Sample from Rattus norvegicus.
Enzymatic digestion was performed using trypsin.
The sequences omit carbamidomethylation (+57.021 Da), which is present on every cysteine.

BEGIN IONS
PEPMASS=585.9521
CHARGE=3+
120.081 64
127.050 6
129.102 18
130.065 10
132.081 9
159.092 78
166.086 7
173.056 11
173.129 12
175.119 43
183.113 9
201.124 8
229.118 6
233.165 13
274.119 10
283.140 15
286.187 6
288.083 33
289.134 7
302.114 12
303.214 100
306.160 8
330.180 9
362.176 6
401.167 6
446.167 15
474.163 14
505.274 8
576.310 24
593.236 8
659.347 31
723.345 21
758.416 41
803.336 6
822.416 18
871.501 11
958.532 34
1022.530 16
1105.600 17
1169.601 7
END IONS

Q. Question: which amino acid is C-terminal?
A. Arginine (R)

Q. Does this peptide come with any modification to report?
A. Yes, the peptide carries deamidation on N2 and oxidation on M10.

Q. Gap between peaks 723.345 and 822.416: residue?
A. Peak-to-peak difference 99.071; matches valine (V), residue mass 99.068.

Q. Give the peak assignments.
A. {"y1": 175.119, "y2": 303.214, "y4": 505.274, "y5": 576.310, "y6": 723.345, "y6 2+": 362.176, "y7": 822.416, "y9": 1022.530, "y10": 1169.601, "b2": 229.118, "b4": 401.167, "y2-NH3": 286.187, "y6-CH4SO": 659.347, "y6-CH4SO 2+": 330.180, "y7-CH4SO": 758.416, "y8-CH4SO": 871.501, "y9-CH4SO": 958.532, "y10-CH4SO": 1105.600, "b7-H2O": 803.336, "a2": 201.124, "int. N[+0.9840]G": 173.056, "int. DW-CO": 274.119, "int. N[+0.9840]GD": 288.083, "int. DW": 302.114, "int. N[+0.9840]GDW": 474.163, "F immonium": 120.081, "W immonium": 159.092}

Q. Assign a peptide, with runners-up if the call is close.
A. LN[+0.9840]GDWFSIVM[+15.9949]ASDKR (very high)

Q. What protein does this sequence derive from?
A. Lipocalin/cytosolic fatty-acid binding domain-containing protein (A0ABK0L668), residues 34 to 48 (other genes whose proteins hold it: 4).

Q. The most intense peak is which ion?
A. m/z 303.214: y2, the last 2 residues (KR), charge 1+.